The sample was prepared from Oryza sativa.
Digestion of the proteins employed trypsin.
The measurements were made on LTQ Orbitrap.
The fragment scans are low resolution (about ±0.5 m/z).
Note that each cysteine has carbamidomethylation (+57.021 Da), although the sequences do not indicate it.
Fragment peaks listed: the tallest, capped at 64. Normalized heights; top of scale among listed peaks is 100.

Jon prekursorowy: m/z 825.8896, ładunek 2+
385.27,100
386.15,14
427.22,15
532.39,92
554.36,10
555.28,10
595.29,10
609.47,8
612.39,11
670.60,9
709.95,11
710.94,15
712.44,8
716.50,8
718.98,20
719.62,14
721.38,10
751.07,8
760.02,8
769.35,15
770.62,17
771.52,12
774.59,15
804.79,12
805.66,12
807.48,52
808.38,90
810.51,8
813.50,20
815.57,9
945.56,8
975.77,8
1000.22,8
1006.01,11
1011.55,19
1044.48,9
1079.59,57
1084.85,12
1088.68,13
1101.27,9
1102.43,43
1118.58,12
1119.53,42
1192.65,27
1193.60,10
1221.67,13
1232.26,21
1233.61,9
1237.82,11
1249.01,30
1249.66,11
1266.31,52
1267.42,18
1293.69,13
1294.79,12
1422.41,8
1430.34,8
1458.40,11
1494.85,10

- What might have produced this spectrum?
  NNETLCNCIFPLR (0.99)

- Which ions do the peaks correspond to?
  385.27 = y3, 532.39 = y4, 1079.59 = y8, 1192.65 = y9, 1293.69 = y10, 1119.53 = b9, 760.02 = y12-H2O²⁺, 554.36 = b5-H2O, 555.28 = b5-NH3, 1102.43 = b9-NH3, 386.15 = y3 isotope, 1193.60 = y9 isotope, 1294.79 = y10 isotope

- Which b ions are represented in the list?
  b9.

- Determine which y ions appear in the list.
  y3, y4, y8, y9 and y10.

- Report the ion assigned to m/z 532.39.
  The m/z 532.39 peak is y4, meaning the last 4 residues (FPLR), charge 1+.

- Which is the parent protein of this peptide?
  Auxin transport protein BIG (Os09g0247700, B9G2A8), residues 4643 to 4655; number of other genes with the same peptide: 1.